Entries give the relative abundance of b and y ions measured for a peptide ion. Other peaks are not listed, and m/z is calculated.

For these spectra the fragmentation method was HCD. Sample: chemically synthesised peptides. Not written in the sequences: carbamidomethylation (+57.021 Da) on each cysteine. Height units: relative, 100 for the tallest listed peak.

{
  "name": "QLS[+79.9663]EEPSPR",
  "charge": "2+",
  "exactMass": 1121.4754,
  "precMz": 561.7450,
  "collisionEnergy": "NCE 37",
  "ms2": {"456.257": [100, "y4"],"585.299": [18, "y5"],"175.119": [17, "y1"],"272.172": [12, "y2"],"714.342": [12, "y6"],"359.204": [7, "y3"],"228.632": [3, "y4^2"],"242.150": [3, "b2"],"293.153": [3, "y5^2"],"881.340": [3, "y7"]}
}

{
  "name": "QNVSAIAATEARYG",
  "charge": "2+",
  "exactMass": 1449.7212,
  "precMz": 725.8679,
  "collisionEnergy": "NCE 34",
  "ms2": {"838.405": [100, "y8"],"1109.559": [97, "y11"],"951.489": [56, "y9"],"243.109": [53, "b2"],"767.368": [43, "y7"],"1022.527": [33, "y10"],"1208.627": [32, "y12"],"696.331": [26, "y6"],"466.241": [25, "y4"],"342.177": [17, "b3"],"595.283": [10, "y5"],"1322.670": [7, "y13"],"500.246": [6, "b5"]}
}

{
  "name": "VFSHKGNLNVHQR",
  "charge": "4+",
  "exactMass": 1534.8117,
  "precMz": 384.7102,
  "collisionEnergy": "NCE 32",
  "ms2": {"440.236": [100, "y3"],"539.305": [57, "y4"],"533.299": [53, "y9^2"],"653.348": [49, "y5"],"175.119": [48, "y1"],"303.178": [47, "y2"],"220.622": [31, "y3^2"],"401.555": [29, "y10^3"],"937.496": [27, "y8"],"430.566": [15, "y11^3"],"469.252": [13, "y8^2"],"270.156": [10, "y4^2"],"479.588": [10, "y12^3"],"766.432": [10, "y6"],"383.720": [9, "y6^2"],"601.829": [8, "y10^2"],"645.345": [8, "y11^2"],"880.475": [6, "y7"],"1065.591": [6, "y9"],"247.144": [4, "b2"],"333.179": [4, "b9^3"],"440.741": [3, "y7^2"]}
}

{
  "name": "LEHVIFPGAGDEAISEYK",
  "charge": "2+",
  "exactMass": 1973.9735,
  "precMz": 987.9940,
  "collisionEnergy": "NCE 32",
  "ms2": {"380.193": [100, "b3"],"1236.574": [91, "y12"],"479.261": [66, "b4"],"1383.643": [36, "y13"],"592.345": [32, "b5"],"1496.727": [26, "y14"],"739.414": [20, "b6"],"526.251": [17, "y4"],"839.415": [13, "y7"],"310.176": [12, "y2"],"1139.521": [12, "y11"],"710.372": [11, "y6"],"1011.463": [8, "y9"],"1595.795": [8, "y15"],"639.335": [7, "y5"],"147.113": [4, "y1"],"866.931": [4, "y16^2"],"1082.500": [4, "y10"],"633.312": [3, "b12^2"],"954.441": [3, "y8"],"964.525": [3, "b9"],"439.219": [2, "y3"],"618.791": [2, "y12^2"],"668.830": [2, "b13^2"],"1336.653": [2, "b13"],"692.325": [1, "y13^2"]}
}

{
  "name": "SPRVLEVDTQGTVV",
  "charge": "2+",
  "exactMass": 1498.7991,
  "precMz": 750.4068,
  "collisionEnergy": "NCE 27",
  "ms2": {"781.457": [100, "b7"],"642.333": [79, "b12^2"],"217.155": [71, "y2"],"896.484": [67, "b8"],"1125.590": [62, "b10"],"591.809": [60, "b11^2"],"1283.659": [60, "b12"],"682.388": [57, "b6"],"997.531": [48, "b9"],"563.299": [45, "b10^2"],"553.346": [38, "b5"],"1182.611": [31, "b11"],"499.269": [29, "b9^2"],"691.867": [24, "b13^2"],"341.193": [12, "b3"],"440.262": [12, "b4"],"448.745": [12, "b8^2"],"503.282": [12, "y5"],"375.224": [10, "y4"],"318.202": [7, "y3"],"604.330": [5, "y6"],"1382.727": [5, "b13"],"118.086": [2, "y1"]}
}

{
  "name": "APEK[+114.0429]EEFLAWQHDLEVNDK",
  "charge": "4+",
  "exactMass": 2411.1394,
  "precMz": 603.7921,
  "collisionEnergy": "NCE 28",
  "ms2": {"677.823": [100, "y11^2"],"734.365": [42, "y12^2"],"642.304": [36, "y10^2"],"945.431": [19, "b7"],"807.899": [16, "y13^2"],"969.464": [14, "y8"],"452.218": [13, "y11^3"],"798.363": [13, "b6"],"781.041": [10, "y18^3"],"832.405": [10, "y7"],"485.235": [8, "y8^2"],"669.320": [8, "b5"],"473.219": [6, "b7^2"],"475.251": [6, "y4"],"549.265": [6, "y9^2"],"717.378": [6, "y6"],"147.113": [5, "y1"],"376.183": [5, "y3"],"529.761": [4, "b8^2"],"1058.515": [4, "b8"],"1097.522": [4, "y9"],"169.097": [3, "b2"],"262.140": [3, "y2"],"399.685": [3, "b6^2"],"489.912": [3, "y12^3"],"705.676": [3, "y16^3"],"872.420": [3, "y14^2"],"335.164": [2, "b5^2"],"428.539": [2, "y10^3"],"565.280": [2, "b9^2"],"748.690": [2, "y17^3"],"936.942": [2, "y15^2"],"1129.552": [2, "b9"],"298.140": [1, "b3"],"538.935": [1, "y13^3"]}
}

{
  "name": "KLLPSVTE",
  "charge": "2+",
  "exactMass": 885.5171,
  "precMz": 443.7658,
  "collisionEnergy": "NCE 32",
  "ms2": {"249.108": [100, "y2"],"148.060": [87, "y1"],"638.424": [47, "b6"],"355.270": [40, "b3"],"539.355": [27, "b5"],"532.261": [17, "y5"],"739.471": [8, "b7"],"242.186": [6, "b2"],"645.345": [4, "y6"],"348.177": [3, "y3"],"435.209": [3, "y4"],"758.429": [3, "y7"],"452.323": [2, "b4"]}
}

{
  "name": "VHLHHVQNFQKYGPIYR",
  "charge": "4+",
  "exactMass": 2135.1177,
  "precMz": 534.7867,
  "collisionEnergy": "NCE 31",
  "ms2": {"605.341": [100, "y5"],"768.404": [71, "y6"],"237.135": [60, "b2"],"548.319": [38, "y4"],"825.431": [35, "y13^2"],"596.309": [27, "y14^3"],"274.663": [24, "y4^2"],"483.257": [24, "b8^2"],"634.004": [24, "y15^3"],"312.672": [20, "b5^2"],"896.499": [19, "y7"],"350.219": [18, "b3"],"624.336": [18, "b5"],"707.367": [17, "y11^2"],"550.623": [16, "y13^3"],"556.791": [16, "b9^2"],"643.338": [16, "y10^2"],"487.278": [15, "b4"],"620.820": [15, "b10^2"],"756.902": [15, "y12^2"],"175.119": [11, "y1"],"679.690": [11, "y16^3"],"338.182": [9, "y2"],"426.235": [9, "b7^2"],"451.266": [8, "y3"],"362.206": [7, "b6^2"],"530.276": [7, "b13^3"],"723.405": [7, "b6"],"893.960": [7, "y14^2"],"448.753": [6, "y7^2"],"586.317": [5, "y9^2"],"1024.557": [5, "y8"],"303.174": [4, "y5^2"],"384.706": [4, "y6^2"],"851.464": [4, "b7"],"965.506": [4, "b8"],"511.269": [3, "b12^3"],"504.937": [2, "y12^3"],"684.868": [2, "b11^2"],"1112.575": [2, "b9"],"766.399": [1, "b12^2"],"1240.633": [1, "b10"]}
}